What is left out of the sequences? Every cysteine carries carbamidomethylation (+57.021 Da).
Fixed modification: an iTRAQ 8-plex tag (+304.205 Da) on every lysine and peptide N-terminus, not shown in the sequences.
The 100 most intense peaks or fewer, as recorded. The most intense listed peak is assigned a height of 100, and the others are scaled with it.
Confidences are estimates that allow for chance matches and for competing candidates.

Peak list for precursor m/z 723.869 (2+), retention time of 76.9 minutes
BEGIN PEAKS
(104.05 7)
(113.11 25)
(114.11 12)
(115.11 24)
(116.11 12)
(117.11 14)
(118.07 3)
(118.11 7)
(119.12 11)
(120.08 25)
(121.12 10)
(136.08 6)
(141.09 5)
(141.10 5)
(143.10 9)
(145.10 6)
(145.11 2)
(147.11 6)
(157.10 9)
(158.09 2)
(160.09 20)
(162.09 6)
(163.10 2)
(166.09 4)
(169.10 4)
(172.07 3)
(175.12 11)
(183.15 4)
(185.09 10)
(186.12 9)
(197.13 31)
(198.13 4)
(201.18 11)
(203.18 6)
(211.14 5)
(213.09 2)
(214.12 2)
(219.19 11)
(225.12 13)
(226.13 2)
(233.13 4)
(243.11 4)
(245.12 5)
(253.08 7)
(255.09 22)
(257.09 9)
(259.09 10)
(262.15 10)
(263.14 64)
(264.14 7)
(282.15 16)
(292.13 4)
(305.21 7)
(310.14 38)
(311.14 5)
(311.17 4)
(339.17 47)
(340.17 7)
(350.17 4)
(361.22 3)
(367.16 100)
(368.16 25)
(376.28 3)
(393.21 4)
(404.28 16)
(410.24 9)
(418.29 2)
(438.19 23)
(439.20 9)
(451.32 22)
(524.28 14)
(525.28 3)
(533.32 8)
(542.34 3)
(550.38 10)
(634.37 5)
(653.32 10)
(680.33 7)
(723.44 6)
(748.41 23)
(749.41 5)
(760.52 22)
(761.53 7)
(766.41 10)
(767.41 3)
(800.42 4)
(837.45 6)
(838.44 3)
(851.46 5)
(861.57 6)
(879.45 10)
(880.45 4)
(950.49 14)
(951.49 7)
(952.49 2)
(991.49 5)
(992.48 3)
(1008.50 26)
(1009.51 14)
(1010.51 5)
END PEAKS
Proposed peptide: VETNMAFSPF (confidence 0.90)
Modifications: only the fixed ones
Chemical formula: C59[13C]7H99N14[15N]O19S
Theoretical neutral mass: 1445.7168 Da
Matched intensity: 27%
Cleavages seen: 9 of 9
Protein match: Plasma protease C1 inhibitor (SERPING1, P05155)
Position in protein: 163-172
Protein's organism: Homo sapiens
Peptide ends: one end was not made by the enzyme
Order not fixed by the main ion series: none
Peaks accounted for: 166.09 y1, 263.14 y2, 350.17 y3, 404.28 b1, 533.32 b2, 634.37 b3, 748.41 b4, 879.45 b5, 950.49 b6, 376.28 a1, 851.46 a5, 104.05 imm(M), 305.21 intact tag, 113.11 tag reporter, 114.11 tag reporter, 115.11 tag reporter, 116.11 tag reporter, 117.11 tag reporter, 118.11 tag reporter, 119.12 tag reporter, 121.12 tag reporter, 264.14 y2 iso1, 880.45 b5 iso1

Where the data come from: The sample analysed here came from Homo sapiens. Recorded for this sample: material: uterosacral ligament connective tissue. Peptides were generated by digestion with trypsin. Mass spectrometer used: Q Exactive.